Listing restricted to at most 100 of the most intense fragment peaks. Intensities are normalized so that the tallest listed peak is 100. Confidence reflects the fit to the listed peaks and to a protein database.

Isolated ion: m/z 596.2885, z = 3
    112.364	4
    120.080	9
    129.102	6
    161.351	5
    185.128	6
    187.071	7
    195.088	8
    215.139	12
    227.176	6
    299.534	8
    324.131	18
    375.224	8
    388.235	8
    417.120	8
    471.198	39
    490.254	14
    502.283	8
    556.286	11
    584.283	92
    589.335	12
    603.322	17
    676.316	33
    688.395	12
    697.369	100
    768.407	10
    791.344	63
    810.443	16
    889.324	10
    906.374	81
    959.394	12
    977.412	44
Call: GHEFIILADN[Deamidated]GEDLDK
P(correct): 99%
Chemical formula: C78H119N19O29; Calculated monoisotopic mass: 1785.8421 Da; Precursor error: +0.9 ppm; Intensity explained: 83%; Neutral mass: 1785.844 Da; Order taken from the database: G1-H2, G11-E12, L14-K16
Explained peaks:
- Imm-F, 120.080
- y1-H2O, 129.102
- int. LA, 185.128
- int. AD, 187.071
- b2, 195.088
- int. II, 227.176
- b3, 324.131
- y3, 375.224
- b4, 471.198
- y4, 490.254
- a5, 556.286
- b5, 584.283
- y6, 676.316
- b6, 697.369
- y7, 791.344
- b7, 810.443
- y8, 906.374
- y9-H2O, 959.394
- y9, 977.412

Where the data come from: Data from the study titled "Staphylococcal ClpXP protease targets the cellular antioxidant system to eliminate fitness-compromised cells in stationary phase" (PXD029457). The origin of the sample is Staphylococcus aureus. The peptides result from digestion with trypsin. What were the spectra measured on? Orbitrap Fusion Lumos.